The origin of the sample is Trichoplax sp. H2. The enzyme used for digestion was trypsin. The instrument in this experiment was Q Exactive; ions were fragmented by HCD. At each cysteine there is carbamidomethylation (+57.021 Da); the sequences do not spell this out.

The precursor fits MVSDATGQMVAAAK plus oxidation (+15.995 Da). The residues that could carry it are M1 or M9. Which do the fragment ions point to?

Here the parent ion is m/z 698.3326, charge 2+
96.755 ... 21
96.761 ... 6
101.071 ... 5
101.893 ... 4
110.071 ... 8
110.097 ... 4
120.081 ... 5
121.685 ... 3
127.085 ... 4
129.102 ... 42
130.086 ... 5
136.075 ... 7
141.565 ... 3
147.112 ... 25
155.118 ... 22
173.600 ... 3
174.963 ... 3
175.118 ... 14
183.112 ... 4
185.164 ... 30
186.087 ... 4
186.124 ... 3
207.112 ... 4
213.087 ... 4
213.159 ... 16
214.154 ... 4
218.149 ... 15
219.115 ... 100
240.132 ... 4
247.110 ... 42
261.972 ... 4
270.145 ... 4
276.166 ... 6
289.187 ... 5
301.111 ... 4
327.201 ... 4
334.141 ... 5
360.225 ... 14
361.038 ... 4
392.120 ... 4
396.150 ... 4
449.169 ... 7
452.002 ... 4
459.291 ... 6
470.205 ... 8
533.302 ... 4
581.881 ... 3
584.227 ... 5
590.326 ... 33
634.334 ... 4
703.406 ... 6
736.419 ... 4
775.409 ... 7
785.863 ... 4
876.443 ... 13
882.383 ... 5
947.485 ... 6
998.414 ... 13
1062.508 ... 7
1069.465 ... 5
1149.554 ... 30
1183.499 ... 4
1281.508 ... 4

site: M1 | peptide: M[+15.9949]VSDATGQMVAAAK. The signal assigned to b2 at 247.110, y6 at 590.326 and y12 at 1149.554 is compatible with M1 and not with M9.

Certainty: 0.99
Matched peaks: y1 = 147.112, y2 = 218.149, y3 = 289.187, y4 = 360.225, y5 = 459.291, y6 = 590.326, y8 = 775.409, y10 = 947.485, y11 = 1062.508, y12 = 1149.554, b2 = 247.110, b3 = 334.141, b4 = 449.169, y1-H2O = 129.102, y1-NH3 = 130.086, b2-CH4SO = 183.112, b3-CH4SO = 270.145, a2 = 219.115, internal-GQ = 186.087, immonium Q = 101.071